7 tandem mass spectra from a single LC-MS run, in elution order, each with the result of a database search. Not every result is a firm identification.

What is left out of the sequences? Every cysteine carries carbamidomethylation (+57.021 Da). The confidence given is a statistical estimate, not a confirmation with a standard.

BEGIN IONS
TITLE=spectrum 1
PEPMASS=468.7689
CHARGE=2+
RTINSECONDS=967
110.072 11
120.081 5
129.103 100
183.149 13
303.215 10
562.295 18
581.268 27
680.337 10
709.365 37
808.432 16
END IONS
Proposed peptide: KVFSGDRK
Probability: 99%
Matched intensity: 75%; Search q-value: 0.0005
Matched peaks: imm(F) = 120.081, y1-H2O = 129.103, y2 = 303.215, y5 = 562.295, y6 = 709.365, y7 = 808.432

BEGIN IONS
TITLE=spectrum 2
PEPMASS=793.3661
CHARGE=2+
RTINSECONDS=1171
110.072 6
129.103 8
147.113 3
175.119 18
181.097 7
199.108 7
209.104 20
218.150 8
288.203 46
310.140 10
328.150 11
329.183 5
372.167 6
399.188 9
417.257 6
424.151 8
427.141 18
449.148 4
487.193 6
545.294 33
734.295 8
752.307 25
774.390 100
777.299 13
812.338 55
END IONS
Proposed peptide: no peptide assigned

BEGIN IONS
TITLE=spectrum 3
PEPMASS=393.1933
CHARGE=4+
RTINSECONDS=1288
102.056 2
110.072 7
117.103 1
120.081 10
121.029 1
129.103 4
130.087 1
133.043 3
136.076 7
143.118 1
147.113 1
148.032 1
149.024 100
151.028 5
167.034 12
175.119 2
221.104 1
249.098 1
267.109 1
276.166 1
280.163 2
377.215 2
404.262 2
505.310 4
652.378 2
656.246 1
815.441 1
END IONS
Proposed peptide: VCTQHEYFTTRK
Probability: 90%
Matched intensity: 25%; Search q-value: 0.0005
Matched peaks: imm(E) = 102.056, imm(H) = 110.072, imm(F) = 120.081, y1-H2O = 129.103, y1-NH3 = 130.087, imm(C(cam)) = 133.043, imm(Y) = 136.076, y1 = 147.113, y3 = 404.262, y4 = 505.310, y5 = 652.378, y6 = 815.441

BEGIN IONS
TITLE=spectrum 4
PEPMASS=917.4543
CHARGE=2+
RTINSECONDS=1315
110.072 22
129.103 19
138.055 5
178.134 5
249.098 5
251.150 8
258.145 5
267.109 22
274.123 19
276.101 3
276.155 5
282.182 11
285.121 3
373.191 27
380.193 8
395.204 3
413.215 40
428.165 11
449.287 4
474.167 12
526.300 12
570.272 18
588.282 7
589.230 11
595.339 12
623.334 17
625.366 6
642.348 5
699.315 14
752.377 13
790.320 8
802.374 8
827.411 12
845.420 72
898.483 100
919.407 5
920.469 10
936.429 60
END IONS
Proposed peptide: unassigned

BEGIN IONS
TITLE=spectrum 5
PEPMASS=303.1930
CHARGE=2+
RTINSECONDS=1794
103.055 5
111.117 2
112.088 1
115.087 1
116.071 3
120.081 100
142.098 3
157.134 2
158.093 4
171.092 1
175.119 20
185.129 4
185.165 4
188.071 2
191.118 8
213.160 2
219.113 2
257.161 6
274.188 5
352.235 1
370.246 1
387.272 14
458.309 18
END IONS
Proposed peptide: none found

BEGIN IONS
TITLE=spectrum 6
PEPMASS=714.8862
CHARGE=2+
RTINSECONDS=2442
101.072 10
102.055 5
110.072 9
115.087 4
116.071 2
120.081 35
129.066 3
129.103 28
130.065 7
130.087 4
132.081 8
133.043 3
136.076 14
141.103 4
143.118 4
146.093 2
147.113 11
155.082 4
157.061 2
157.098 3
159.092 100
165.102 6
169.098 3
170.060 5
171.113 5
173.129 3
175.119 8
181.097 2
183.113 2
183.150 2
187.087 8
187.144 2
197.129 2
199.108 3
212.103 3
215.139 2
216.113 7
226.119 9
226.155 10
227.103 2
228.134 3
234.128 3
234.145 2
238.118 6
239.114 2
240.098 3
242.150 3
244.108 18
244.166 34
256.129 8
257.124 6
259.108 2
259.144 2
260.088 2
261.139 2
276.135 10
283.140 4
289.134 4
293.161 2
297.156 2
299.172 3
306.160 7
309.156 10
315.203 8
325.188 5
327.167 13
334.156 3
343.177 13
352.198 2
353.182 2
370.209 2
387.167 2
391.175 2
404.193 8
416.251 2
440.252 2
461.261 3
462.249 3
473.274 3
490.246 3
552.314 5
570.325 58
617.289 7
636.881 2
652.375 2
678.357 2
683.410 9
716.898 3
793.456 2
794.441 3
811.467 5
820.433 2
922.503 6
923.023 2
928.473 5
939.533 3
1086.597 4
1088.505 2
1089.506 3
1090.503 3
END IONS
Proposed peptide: VGWFQQIPGTAPK
Probability: 99%
Matched intensity: 68%; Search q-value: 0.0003
Matched peaks: imm(Q) = 101.072, imm(F) = 120.081, a2 = 129.103, y1-NH3 = 130.087, AP-CO internal = 141.103, y1 = 147.113, PG internal = 155.082, b2 = 157.098, imm(W) = 159.092, AP internal = 169.098, GW-CO internal = 216.113, y2-H2O = 226.155, PGT-H2O internal = 238.118, QI internal = 242.150, GW internal = 244.108, y2 = 244.166, PGT internal = 256.129, QQ internal = 257.124, FQ internal = 276.135, WF-CO internal = 306.160, y3 = 315.203, PGTA internal = 327.167, WF internal = 334.156, b3 = 343.177, QQI internal = 370.209, GWF internal = 391.175, FQQ internal = 404.193, y4 = 416.251, y9-H2O++ = 461.261, a4 = 462.249, y5 = 473.274, b4 = 490.246, y6-H2O = 552.314, y6 = 570.325, y7 = 683.410, y8-H2O = 793.456, y8-NH3 = 794.441, y8 = 811.467, y9-NH3 = 922.503, y9 = 939.533, y10 = 1086.597

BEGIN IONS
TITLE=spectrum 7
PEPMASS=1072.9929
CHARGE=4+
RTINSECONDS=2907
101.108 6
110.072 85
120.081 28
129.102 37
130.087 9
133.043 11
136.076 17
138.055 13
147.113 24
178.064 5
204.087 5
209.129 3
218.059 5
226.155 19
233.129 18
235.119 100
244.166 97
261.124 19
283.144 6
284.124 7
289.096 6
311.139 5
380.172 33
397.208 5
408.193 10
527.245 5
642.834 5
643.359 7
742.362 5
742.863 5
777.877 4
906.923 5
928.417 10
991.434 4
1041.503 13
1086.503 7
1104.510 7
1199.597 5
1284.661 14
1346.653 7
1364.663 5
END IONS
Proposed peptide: HPYFYGPELLFHAEEYKADFTECCPADDKAGCLIPK
Probability: 60%
Matched peaks: imm(K) = 101.108, imm(H) = 110.072, imm(F) = 120.081, y1-H2O = 129.102, y1-NH3 = 130.087, imm(C(cam)) = 133.043, imm(Y) = 136.076, y1 = 147.113, GC internal = 218.059, y2-H2O = 226.155, PY-CO internal = 233.129, b2 = 235.119, y2 = 244.166, PY internal = 261.124, YF-CO internal = 283.144, GPE internal = 284.124, AGC internal = 289.096, YF internal = 311.139, b3-H2O = 380.172, GPEL internal = 397.208, PYF internal = 408.193, b4-H2O = 527.245, y12++ = 642.834, b12-H2O++ = 742.362, b12-H2O++ isotope = 742.863, b13-H2O++ = 777.877, b15-H2O++ = 906.923, b8 = 991.434, b9-H2O = 1086.503, b9 = 1104.510, b10-H2O = 1199.597, y12 = 1284.661, b11-H2O = 1346.653, b11 = 1364.663

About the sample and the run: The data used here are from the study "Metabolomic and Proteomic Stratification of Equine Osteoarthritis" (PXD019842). Sample from Equus caballus. The sample: material: synovial fluid; extract: native (no depletion). The proteins were cleaved with trypsin. Analysis was carried out on Q Exactive.